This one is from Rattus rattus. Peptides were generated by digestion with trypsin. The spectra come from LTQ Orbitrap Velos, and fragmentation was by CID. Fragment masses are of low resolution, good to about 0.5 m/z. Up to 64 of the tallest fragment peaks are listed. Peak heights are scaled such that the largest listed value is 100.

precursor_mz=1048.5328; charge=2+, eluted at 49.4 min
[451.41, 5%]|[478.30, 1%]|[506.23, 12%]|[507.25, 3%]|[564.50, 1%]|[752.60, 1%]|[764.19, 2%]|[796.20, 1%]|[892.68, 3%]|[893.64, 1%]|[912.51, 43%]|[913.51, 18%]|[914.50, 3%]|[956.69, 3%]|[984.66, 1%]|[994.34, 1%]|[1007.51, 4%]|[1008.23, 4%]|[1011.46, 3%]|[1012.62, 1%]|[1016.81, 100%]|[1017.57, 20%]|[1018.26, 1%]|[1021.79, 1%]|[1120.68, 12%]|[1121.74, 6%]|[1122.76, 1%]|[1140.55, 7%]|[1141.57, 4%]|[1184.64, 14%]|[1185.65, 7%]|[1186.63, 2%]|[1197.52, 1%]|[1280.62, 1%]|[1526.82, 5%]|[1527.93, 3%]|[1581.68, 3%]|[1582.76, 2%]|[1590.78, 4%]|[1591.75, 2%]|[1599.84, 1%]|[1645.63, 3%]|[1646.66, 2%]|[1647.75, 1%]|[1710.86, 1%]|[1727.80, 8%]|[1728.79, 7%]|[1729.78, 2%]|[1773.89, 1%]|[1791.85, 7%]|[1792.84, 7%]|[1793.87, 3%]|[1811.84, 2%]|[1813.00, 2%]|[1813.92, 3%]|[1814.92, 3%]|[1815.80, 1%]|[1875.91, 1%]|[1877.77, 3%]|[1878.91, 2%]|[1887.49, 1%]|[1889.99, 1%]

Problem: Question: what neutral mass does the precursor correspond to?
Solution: 2095.051 Da [(m/z − 1.00728) × 2].

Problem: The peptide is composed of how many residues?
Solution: It has 16 residues.

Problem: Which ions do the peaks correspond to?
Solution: [(451.41, "y1+ +K(itraq8)"), (956.69, "y6+"), (1184.64, "y8+ +VE"), (1590.78, "y12+"), (506.23, "b4+"), (912.51, "b8+"), (1011.46, "b9+ +V"), (1140.55, "b10+ +E"), (1197.52, "b11+ +G"), (1645.63, "b15+"), (507.25, "b4+ isotope"), (913.51, "b8+ isotope"), (1012.62, "b9+ isotope"), (1141.57, "b10+ isotope"), (1185.65, "y8+ isotope"), (1591.75, "y12+ isotope"), (1646.66, "b15+ isotope")]

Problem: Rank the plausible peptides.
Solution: (ac)-SYGRPPPDVEGM(ox)TSLK(itraq8) - very strong, 99%

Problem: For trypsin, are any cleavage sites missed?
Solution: There are none.

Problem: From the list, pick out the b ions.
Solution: b4, b8, b9, b10, b11 and b15.